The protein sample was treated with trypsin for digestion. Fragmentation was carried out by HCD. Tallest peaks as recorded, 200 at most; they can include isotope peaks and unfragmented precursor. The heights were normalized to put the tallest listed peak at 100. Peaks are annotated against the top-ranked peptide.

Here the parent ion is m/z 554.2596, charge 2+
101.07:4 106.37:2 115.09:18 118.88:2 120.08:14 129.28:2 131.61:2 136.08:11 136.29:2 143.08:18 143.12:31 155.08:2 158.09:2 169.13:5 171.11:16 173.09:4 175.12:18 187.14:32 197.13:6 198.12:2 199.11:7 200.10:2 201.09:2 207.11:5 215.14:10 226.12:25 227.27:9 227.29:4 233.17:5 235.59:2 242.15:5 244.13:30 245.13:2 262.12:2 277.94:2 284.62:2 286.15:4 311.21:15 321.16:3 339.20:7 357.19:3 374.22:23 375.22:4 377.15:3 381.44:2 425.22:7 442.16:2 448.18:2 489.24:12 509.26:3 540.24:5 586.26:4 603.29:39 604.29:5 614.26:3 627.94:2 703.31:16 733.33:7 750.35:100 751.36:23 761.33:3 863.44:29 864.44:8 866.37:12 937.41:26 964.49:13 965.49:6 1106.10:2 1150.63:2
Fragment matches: 175.12 y1 +R, 425.22 y3 +SY, 540.24 y4 +D, 703.31 y5 +Y, 866.37 y6 +Y, 937.41 y7 +A, 171.11 b2 +AV, 242.15 b3 +A, 158.09 y1-NH3, 321.16 y2-NH3, 143.12 a2, 442.16 internal-YYD, 136.08 imm Y
Best hit: AVAYYDSYR
Confidence: 99%
PTMs: none
Theoretical neutral mass: 1106.5033 Da
Precursor mass error: +1.2 ppm
Cleavages seen: 6 of 8
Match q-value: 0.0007